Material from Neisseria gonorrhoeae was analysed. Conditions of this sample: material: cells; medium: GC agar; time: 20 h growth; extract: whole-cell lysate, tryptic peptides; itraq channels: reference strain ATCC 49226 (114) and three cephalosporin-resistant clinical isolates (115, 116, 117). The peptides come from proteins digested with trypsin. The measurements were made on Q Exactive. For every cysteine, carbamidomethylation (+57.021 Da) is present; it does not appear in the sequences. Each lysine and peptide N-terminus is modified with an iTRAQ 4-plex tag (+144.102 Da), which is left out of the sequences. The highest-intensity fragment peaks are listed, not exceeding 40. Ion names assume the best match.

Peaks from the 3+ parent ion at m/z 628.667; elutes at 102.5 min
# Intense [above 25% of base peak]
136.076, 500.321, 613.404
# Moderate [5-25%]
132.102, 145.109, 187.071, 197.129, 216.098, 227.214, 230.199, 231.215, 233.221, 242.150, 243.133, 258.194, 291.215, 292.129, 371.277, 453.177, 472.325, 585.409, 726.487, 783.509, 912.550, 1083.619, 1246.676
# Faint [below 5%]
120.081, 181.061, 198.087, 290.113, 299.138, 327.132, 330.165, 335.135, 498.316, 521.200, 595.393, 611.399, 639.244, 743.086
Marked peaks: b3 500.321, b4 613.404, Imm-Y 136.076, b1 258.194, b5 726.487, b2 371.277, whole tag 145.109, b6 783.509, a4 585.409, internal QS 216.098, internal GE 187.071, y2-NH3 243.133, a3 472.325, b9 1083.619, y2-H2O 242.150, internal YQ 292.129, y1 132.102, a1 230.199, b7 912.550, b10 1246.676, internal GNY 335.135, internal YY-CO 299.138, internal QS-H2O 198.087, y3-NH3 330.165, b4-H2O 595.393, internal YY 327.132
Match: LIELIGEGNYYQSQL
Confidence: secure
Modifications: only the fixed ones
Calculated monoisotopic mass: 1882.9798 Da
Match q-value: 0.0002
Taxon: Neisseria gonorrhoeae
Order taken from the database: G8-N9, Y11-Q14